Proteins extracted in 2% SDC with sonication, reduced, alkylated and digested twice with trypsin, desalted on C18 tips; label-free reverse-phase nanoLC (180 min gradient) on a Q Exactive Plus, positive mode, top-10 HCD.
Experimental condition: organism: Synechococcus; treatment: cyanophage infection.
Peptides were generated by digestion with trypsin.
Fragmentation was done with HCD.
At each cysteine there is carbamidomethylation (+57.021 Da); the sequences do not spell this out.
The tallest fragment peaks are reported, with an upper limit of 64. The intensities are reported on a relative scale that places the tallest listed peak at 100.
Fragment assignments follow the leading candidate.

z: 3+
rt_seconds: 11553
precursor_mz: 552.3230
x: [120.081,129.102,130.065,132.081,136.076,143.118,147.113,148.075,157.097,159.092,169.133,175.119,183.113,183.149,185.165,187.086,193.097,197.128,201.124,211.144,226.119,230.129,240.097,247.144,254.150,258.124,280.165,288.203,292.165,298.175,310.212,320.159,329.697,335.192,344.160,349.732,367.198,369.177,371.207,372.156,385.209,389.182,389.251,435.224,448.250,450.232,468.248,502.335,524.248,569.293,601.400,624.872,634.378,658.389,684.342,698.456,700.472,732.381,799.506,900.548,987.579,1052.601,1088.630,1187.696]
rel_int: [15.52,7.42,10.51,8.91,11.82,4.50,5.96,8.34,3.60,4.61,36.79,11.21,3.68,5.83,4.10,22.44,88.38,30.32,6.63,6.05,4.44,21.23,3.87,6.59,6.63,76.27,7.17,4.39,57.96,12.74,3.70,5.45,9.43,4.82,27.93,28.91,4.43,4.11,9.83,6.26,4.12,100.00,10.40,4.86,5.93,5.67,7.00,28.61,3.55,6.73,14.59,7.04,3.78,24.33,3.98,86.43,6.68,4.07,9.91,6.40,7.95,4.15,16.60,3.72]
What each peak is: y1 +R at 175.12 | y2 +L at 288.20 | y3 +T at 389.25 | y4 +I at 502.34 | y5 +V at 601.40 | y6 +P at 698.46 | y6++ at 349.73 | y7 +T at 799.51 | y8 +T at 900.55 | y9 +S at 987.58 | y10 +T at 1088.63 | y11 +V at 1187.70 | b2 +AW at 258.12 | b3 +L at 371.21 | a2 at 230.13 | int PVT-H2O at 280.17 | int PVT at 298.18 | int LPV at 310.21 | int PVTS at 385.21 | immonium W at 159.09
ID: AWLPVTSTTPVITLR
Est. probability: 99%
PTMs: none
Theoretical neutral mass: 1653.9454 Da
Share of listed intensity explained: 38%
Bond coverage: 13 of 14
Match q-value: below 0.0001
Order not fixed by the main ion series: A1-W2